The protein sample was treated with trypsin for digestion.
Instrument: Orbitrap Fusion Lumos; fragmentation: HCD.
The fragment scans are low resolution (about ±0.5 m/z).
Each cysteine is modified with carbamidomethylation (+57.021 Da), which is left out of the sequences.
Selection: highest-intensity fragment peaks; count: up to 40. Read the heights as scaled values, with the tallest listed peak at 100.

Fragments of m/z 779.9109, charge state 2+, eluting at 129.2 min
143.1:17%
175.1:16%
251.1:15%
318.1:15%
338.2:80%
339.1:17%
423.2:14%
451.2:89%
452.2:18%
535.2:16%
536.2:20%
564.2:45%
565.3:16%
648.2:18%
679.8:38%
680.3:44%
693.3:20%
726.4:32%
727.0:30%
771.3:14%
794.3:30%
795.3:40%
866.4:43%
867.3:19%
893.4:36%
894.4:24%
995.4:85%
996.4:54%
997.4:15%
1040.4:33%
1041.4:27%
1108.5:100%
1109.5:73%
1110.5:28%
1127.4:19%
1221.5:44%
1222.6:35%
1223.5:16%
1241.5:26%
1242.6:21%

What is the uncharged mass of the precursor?
It comes to 1557.807 Da, via (m/z − 1.00728) × 2.

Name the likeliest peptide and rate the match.
AEHLIEAFLSCLR
P(correct): 0.90

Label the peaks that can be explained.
[(175.1, "y1"), (535.2, "y4"), (648.2, "y5"), (795.3, "y6"), (866.4, "y7"), (995.4, "y8"), (1108.5, "y9"), (1221.5, "y10"), (680.3, "y11^2"), (338.2, "b3"), (451.2, "b4"), (564.2, "b5"), (693.3, "b6"), (893.4, "b8-H2O"), (423.2, "a4"), (536.2, "a5"), (452.2, "b4 13C"), (565.3, "b5 13C"), (867.3, "y7 13C"), (894.4, "b8-H2O 13C"), (996.4, "y8 13C"), (1109.5, "y9 13C"), (1222.6, "y10 13C")]

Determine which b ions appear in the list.
b3, b4, b5 and b6.

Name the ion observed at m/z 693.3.
For m/z 693.3, the assignment is b6: the first 6 residues (AEHLIE), charge 1+.